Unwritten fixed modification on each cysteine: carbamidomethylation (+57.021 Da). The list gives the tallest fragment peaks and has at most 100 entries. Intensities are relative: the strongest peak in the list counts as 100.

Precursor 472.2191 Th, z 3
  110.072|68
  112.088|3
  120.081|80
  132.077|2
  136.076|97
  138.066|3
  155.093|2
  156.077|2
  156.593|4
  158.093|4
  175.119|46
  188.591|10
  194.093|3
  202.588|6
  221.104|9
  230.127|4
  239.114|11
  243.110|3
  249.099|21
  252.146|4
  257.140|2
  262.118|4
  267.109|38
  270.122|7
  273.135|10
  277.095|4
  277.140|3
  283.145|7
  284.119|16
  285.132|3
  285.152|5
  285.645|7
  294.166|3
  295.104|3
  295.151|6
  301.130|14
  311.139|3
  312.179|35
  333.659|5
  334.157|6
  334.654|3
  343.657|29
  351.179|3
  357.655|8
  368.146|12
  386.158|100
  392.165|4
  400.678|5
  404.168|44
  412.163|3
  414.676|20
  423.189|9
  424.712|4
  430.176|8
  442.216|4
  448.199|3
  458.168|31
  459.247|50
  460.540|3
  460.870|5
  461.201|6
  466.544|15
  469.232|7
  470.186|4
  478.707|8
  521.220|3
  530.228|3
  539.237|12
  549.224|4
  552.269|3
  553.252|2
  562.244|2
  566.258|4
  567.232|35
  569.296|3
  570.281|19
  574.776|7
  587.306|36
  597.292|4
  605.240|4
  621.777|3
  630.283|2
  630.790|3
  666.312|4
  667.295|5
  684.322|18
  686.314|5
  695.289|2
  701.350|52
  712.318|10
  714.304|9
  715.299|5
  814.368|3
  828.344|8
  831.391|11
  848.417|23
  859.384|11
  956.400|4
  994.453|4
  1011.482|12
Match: HEHYFNQFHR [99%]
PTMs: none
Chemical formula: C65H83N21O16
Mass error: +2.0 ppm
Cleavages seen: 8 of 9
Protein match: Calreticulin-3 (CALR3, Q96L12)
Location: 371-380
Precursor neutral mass: 1413.635 Da
Stretches of unproven order: H1-E2
Annotated peaks:
110.072,immonium H
112.088,immonium R-NH3
120.081,immonium F
136.076,immonium Y
156.593,y2++
158.093,y1-NH3
175.119,y1
202.588,b3++
230.127,y3++
239.114,a2
243.110,NQ internal
249.099,b2-H2O
262.118,FN internal
267.109,b2
273.135,HY-CO internal
283.145,YF-CO internal
284.119,b4++
285.645,y4-NH3++
294.166,y2-H2O
295.151,y2-NH3
301.130,HY internal
311.139,YF internal
312.179,y2
351.179,y5++
357.655,b5++
386.158,b3-H2O
404.168,b3
412.163,EHY-H2O internal
414.676,b6++
424.712,y6++
430.176,EHY internal
442.216,y3-NH3
448.199,HYF internal
459.247,y3
466.544,parent-NH3+++
478.707,b7++
539.237,a4
549.224,b4-H2O
562.244,HYFN internal
566.258,y8-NH3++
567.232,b4
569.296,y4-H2O
570.281,y4-NH3
574.776,y8++
587.306,y4
684.322,y5-NH3
701.350,y5
714.304,b5
828.344,b6
831.391,y6-NH3
848.417,y6
956.400,b7
994.453,y7-NH3
1011.482,y7

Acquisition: The sample material stems from Homo sapiens. Proteins were proteolysed with trypsin. Acquired with HCD fragmentation.